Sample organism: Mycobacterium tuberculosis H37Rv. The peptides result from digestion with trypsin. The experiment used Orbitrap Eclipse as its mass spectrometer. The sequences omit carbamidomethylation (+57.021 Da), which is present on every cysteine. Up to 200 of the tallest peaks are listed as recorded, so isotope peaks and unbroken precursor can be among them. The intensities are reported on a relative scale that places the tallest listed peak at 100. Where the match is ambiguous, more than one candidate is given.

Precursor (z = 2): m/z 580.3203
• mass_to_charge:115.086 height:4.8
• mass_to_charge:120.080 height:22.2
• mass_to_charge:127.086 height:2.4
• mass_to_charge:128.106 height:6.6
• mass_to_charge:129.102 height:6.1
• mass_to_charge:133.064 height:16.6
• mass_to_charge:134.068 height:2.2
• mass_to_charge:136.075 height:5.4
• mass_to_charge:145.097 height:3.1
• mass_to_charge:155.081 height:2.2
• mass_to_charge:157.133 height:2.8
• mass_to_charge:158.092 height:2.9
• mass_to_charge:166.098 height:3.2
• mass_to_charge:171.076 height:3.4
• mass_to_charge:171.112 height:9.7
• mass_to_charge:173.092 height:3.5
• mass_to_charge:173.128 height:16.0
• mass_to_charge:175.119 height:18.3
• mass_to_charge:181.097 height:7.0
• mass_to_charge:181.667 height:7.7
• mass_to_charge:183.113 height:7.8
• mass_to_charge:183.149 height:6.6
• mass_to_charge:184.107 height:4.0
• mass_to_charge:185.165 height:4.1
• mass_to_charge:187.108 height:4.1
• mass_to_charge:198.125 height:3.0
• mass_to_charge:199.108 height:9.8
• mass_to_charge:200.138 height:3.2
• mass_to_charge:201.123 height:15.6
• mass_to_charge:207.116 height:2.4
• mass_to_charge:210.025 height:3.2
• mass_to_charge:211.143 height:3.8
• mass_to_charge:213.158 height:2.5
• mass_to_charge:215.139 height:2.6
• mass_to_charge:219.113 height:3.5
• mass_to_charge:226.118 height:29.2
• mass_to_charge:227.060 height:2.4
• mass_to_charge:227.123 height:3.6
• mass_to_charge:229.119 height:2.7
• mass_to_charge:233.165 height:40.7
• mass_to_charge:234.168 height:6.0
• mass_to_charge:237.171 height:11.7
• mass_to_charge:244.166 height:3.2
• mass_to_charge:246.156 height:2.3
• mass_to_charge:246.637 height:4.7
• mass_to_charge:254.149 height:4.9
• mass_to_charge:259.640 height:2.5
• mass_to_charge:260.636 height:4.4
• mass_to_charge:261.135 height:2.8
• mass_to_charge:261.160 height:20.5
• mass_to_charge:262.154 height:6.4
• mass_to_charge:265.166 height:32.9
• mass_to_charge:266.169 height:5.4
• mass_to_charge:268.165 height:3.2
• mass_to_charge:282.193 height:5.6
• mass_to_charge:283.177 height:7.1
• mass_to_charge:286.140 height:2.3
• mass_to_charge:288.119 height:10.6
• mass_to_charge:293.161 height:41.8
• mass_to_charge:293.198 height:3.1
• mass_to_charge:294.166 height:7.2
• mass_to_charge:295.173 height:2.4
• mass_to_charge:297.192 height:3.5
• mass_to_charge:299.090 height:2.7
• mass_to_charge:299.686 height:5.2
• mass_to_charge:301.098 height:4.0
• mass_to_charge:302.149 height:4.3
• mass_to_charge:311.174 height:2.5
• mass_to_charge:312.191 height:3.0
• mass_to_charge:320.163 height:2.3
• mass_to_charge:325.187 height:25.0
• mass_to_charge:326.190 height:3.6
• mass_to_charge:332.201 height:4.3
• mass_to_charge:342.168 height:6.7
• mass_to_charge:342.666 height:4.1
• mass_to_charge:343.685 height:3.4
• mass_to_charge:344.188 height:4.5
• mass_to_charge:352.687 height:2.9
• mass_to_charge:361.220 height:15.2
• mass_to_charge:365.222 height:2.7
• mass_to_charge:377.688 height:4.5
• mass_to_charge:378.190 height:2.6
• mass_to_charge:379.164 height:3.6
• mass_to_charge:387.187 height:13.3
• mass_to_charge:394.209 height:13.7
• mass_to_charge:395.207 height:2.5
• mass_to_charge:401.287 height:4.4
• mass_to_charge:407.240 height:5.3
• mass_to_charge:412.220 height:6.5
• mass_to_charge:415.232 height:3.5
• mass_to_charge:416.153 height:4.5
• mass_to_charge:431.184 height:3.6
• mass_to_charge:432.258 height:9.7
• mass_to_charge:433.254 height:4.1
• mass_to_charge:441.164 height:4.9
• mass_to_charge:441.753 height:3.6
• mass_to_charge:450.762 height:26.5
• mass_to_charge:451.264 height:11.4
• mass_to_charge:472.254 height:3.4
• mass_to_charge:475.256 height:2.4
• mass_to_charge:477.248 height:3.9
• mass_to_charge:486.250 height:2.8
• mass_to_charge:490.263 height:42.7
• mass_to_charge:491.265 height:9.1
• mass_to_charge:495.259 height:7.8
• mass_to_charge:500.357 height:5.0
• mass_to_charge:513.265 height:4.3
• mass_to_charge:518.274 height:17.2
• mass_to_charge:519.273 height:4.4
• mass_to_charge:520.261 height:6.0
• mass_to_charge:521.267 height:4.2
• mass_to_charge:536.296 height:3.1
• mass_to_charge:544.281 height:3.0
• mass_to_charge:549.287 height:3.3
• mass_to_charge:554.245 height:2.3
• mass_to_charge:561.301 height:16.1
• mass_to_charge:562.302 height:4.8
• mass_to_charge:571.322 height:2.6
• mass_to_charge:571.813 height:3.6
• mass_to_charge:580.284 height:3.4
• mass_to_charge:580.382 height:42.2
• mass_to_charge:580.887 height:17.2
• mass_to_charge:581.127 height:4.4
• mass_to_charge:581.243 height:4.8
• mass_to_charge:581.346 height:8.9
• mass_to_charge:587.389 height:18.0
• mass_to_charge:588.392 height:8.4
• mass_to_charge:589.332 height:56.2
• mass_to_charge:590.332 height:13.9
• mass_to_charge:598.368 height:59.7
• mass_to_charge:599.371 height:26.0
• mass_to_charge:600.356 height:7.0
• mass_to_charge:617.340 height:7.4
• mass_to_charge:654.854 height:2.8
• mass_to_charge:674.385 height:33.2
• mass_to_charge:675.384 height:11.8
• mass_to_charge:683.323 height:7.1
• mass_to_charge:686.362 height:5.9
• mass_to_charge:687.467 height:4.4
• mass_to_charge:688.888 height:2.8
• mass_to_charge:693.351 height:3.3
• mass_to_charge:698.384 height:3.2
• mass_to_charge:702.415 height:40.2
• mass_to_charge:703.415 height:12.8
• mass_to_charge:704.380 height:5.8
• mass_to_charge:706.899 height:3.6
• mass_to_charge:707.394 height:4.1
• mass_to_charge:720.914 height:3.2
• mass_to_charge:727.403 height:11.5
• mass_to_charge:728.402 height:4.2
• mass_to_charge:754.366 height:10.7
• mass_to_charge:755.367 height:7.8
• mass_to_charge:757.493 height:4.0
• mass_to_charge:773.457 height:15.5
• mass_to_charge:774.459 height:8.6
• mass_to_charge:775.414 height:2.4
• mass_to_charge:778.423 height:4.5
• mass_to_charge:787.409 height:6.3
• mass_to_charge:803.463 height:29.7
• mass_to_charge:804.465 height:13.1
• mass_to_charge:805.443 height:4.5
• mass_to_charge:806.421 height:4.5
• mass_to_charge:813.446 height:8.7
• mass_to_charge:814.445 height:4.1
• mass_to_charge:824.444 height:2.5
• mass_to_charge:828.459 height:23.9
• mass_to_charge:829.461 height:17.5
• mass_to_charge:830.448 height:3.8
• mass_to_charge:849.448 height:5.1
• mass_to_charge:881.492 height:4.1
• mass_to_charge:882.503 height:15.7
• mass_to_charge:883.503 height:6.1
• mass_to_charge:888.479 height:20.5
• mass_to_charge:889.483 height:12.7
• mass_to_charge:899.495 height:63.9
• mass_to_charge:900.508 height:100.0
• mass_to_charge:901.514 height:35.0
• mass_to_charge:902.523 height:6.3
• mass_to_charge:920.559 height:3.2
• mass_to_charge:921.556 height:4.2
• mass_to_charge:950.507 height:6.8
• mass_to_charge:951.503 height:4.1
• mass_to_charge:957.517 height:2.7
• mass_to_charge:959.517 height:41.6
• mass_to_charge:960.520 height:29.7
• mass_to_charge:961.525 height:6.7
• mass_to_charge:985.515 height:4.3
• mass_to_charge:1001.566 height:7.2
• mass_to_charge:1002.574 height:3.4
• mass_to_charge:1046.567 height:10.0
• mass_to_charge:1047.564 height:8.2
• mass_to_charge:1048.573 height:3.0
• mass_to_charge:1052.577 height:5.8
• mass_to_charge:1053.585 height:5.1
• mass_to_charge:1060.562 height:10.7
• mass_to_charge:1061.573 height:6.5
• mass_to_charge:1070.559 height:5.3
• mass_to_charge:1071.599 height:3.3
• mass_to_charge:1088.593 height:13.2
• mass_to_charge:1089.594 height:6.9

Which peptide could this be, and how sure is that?
VTADVLESVAR [99%]

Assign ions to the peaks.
[(158.092, "y1-NH3"), (173.128, "a2"), (175.119, "y1"), (183.113, "b2-H2O"), (201.123, "b2"), (244.166, "a3"), (246.156, "y2"), (254.149, "b3-H2O"), (387.187, "b4"), (415.232, "y4-NH3"), (432.258, "y4"), (486.250, "b5"), (544.281, "y5-NH3"), (561.301, "y5"), (562.302, "y5 isotope"), (571.322, "precursor-H2O++"), (571.813, "precursor-NH3++"), (674.385, "y6"), (675.384, "y6 isotope"), (773.457, "y7"), (774.459, "y7 isotope"), (888.479, "y8"), (889.483, "y8 isotope"), (959.517, "y9"), (960.520, "y9 isotope"), (961.525, "y9 2nd isotope"), (985.515, "b10"), (1060.562, "y10"), (1061.573, "y10 isotope")]

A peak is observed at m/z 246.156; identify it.
Peak m/z 246.156 -> y2: the last 2 residues (AR), charge 1+.

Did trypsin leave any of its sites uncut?
Count: 0.

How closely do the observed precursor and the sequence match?
Against the calculated m/z of 580.3195, the error is +1.4 ppm.

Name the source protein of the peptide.
Uncharacterized zinc protease Rv2782c (Rv2782c, P9WHT5), residues 332 to 342.